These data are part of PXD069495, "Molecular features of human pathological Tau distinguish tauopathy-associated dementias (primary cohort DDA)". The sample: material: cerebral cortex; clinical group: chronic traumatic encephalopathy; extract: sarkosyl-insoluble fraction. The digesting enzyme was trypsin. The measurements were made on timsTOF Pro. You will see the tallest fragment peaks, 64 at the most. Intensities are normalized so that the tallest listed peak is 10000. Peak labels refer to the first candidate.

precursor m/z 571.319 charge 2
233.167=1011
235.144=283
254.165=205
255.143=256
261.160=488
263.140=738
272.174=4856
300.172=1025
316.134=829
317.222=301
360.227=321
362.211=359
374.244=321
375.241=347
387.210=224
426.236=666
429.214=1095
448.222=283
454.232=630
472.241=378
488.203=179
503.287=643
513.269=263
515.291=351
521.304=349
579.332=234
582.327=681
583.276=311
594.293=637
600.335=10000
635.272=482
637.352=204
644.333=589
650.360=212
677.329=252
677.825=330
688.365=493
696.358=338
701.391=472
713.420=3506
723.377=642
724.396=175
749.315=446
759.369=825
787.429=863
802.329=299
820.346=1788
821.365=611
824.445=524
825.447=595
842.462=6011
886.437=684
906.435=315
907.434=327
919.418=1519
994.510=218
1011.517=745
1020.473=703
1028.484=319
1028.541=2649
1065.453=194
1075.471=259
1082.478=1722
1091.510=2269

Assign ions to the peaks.
317.222 is y3 +GLK, 374.244 is y4 +G, 503.287 is y5 +E, 600.335 is y6 +P, 713.420 is y7 +I, 842.462 is y8 +E, 1028.541 is y9 +W, 300.172 is b2 +IW, 429.214 is b3 +E, 582.327 is y6-H2O, 824.445 is y8-H2O, 825.447 is y8-NH3, 1011.517 is y9-NH3, 272.174 is a2, 454.232 is int(PEGGL)

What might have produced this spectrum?
IWEIPEGGLK (confidence 99%)

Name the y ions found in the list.
y3, y4, y5, y6, y7, y8 and y9.